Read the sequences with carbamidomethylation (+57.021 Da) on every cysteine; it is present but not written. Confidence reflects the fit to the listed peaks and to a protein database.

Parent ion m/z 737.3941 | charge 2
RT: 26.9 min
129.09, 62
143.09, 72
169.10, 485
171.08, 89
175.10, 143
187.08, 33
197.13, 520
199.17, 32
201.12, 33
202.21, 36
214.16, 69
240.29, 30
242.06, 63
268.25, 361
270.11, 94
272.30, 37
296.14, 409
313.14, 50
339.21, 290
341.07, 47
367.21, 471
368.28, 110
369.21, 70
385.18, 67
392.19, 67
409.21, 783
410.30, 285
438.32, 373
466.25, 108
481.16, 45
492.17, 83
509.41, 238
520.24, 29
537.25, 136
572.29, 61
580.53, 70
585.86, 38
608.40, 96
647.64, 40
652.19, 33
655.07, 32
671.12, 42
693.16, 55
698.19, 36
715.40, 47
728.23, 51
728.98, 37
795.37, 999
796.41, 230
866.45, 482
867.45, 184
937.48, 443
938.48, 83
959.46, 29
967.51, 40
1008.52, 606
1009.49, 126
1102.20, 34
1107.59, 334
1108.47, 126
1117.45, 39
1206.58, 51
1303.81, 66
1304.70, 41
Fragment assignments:
143.09: a2
171.08: b2
175.10: y1
240.29: a3
268.25: b3
339.21: a4
367.21: b4
368.28: b4 iso1
392.19: y3-NH3
409.21: y3
410.30: y3 iso1
438.32: a5
466.25: b5
509.41: a6
537.25: b6
608.40: b7
698.19: y6
795.37: y7
796.41: y7 iso1
866.45: y8
867.45: y8 iso1
937.48: y9
938.48: y9 iso1
1008.52: y10
1009.49: y10 iso1
1107.59: y11
1108.47: y11 iso1
1206.58: y12
1303.81: y13
1304.70: y13 iso1
Candidate: VAPVVAAAPSSDPHR - confident
Modifications: none; Cleavages seen: 10 of 14; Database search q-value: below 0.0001; Protein: Uncharacterized protein MSMEG_2731/MSMEI_2664 (MSMEG_2731, A0QVX6)

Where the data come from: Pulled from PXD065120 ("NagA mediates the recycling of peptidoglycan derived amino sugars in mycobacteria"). The specimen is from Mycolicibacterium smegmatis. The sample was digested using trypsin. Data were collected on Orbitrap Fusion. Fragments were measured at unit resolution, so match them within 0.5 m/z.